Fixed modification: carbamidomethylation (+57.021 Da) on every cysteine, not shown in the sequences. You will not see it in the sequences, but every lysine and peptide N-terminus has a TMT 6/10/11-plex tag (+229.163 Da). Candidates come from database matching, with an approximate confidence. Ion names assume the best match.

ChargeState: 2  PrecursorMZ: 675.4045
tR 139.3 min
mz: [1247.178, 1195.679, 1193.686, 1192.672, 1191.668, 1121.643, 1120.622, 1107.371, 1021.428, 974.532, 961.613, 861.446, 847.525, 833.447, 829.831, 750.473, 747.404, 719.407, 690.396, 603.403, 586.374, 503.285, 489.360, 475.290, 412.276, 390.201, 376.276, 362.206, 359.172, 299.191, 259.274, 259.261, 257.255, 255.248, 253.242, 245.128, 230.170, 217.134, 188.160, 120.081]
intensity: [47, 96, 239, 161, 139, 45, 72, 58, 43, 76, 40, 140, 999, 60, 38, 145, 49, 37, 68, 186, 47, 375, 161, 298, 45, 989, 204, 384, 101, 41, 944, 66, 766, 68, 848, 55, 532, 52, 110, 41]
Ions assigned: y1 +K 376.28; y2 +L 489.36; y3 +N 603.40; y4 +F 750.47; y5 +P 847.53; b1 +C 390.20; b2 +I 503.29; b4 +PF 747.40; b5 +N 861.45; b6 +L 974.53; y3-NH3 586.37; a1 362.21; a2 475.29; a4 719.41; internal PF-CO 217.13; internal PF 245.13; internal PFN 359.17; Imm-F 120.08; whole tag 230.17
Shortlist:
1) CIPFNLK (99%)
Modifications: only the fixed ones; Molecular formula: C57[13C]8H106N12[15N]2O14S; Share of listed intensity explained: 55%; Backbone bonds with an ion: 6 of 6; Protein: SCO-spondin (MGAL_10B040589, A0A8B6DPQ0); Protein positions: 1594-1600; Species: Mytilus galloprovincialis; Precursor neutral mass: 1348.794 Da

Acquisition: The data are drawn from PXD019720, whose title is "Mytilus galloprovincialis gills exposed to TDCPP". Biological source: Mytilus galloprovincialis. Recorded for this sample: run type: fraction series; material: gills; mixed conditions: control, solvent control (acetone) and TDCPP 10 µg/L at 7 and 28 days; extract: high pH reversed-phase peptide fraction; fraction: fraction 8. Proteins were proteolysed with trypsin. MS instrument: LTQ Orbitrap Elite.